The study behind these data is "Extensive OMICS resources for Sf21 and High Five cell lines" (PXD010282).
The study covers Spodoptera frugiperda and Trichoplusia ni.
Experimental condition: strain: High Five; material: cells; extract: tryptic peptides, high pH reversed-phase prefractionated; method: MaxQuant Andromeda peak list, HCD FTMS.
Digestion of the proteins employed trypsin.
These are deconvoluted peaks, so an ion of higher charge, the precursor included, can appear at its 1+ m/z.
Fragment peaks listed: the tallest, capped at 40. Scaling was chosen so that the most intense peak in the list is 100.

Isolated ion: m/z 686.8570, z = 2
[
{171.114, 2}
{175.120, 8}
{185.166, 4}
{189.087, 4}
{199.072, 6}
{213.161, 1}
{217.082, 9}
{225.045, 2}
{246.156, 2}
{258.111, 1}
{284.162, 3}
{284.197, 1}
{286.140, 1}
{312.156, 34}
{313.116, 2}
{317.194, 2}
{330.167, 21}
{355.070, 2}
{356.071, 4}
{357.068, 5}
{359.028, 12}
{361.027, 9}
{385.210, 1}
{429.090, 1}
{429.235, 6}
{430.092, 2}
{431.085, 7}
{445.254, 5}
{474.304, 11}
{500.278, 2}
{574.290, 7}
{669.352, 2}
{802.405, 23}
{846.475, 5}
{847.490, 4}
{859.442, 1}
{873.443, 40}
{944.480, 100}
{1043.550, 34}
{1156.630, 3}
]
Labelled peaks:
m/z 175.120: y1 +R
m/z 246.156: y2 +A
m/z 317.194: y3 +A
m/z 445.254: y4 +Q
m/z 574.290: y5 +E
m/z 802.405: y7 +DL
m/z 873.443: y8 +A
m/z 944.480: y9 +A
m/z 1043.550: y10 +V
m/z 1156.630: y11 +L
m/z 217.082: b2 +DT
m/z 330.167: b3 +L
m/z 429.235: b4 +V
m/z 500.278: b5 +A
m/z 199.072: b2-18
m/z 312.156: b3-18
m/z 189.087: a2
m/z 171.114: VA internal
m/z 185.166: LV-28 internal
m/z 213.161: LV internal
m/z 258.111: EQ internal
m/z 284.197: LVA internal
Putative peptide: DTLVAADLEQAAR, very high, 99%
Calculated monoisotopic mass: 1371.6994 Da
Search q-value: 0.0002
Species: Trichoplusia ni
Neutral mass: 1371.699 Da